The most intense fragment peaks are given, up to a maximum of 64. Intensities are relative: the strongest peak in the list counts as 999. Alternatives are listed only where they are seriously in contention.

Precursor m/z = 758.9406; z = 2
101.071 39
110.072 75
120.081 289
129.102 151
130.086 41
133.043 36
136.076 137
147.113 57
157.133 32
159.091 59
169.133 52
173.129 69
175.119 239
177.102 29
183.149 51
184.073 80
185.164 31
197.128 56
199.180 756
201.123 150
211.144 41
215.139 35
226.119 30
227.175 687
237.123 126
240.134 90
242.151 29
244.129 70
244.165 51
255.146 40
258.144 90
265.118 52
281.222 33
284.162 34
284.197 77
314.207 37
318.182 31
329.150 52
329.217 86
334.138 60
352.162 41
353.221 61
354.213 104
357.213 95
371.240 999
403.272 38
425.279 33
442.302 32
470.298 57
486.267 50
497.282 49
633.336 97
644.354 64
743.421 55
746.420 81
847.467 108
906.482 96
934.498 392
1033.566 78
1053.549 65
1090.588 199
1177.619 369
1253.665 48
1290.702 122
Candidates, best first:
* LLISGVSTLFDPVR, 0.99
Elemental formula: C70H117N17O20
Explained intensity: 71%
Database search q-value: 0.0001
Source protein: Proteasome activator subunit 4 (NCU05620, V5IN29)
Position in protein: 905-918
Observed mass: 1515.867 Da
Annotated peaks:
m/z 175.119: y1+
m/z 371.240: y3+
m/z 486.267: y4+
m/z 633.336: y5+
m/z 746.420: y6+
m/z 847.467: y7+
m/z 934.498: y8+
m/z 1033.566: y9+
m/z 1090.588: y10+
m/z 1177.619: y11+
m/z 1290.702: y12+
m/z 227.175: b2+
m/z 354.213: y3-NH3+
m/z 199.180: a2+
m/z 169.133: int(PV-CO)
m/z 173.129: int(IS-CO)
m/z 197.128: int(PV)
m/z 201.123: int(IS)
m/z 215.139: int(TL)
m/z 226.119: int(SGV-H2O)
m/z 240.134: int(ISG-H2O)
m/z 244.129: int(SGV)
m/z 258.144: int(ISG)
m/z 314.207: int(LIS)
m/z 357.213: int(ISGV)
m/z 120.081: immonium F

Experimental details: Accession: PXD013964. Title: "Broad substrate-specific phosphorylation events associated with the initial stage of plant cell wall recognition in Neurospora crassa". Species: Neurospora crassa. Sample conditions: strain: FGSC 2489; genotype: wild type; medium: Vogel's salts, pre-grown on 2% sucrose; treatment: glucomannodextrins; dose: 2 mM; time: 2 minute. The peptides come from proteins digested with trypsin. Instrument for these spectra: Q Exactive.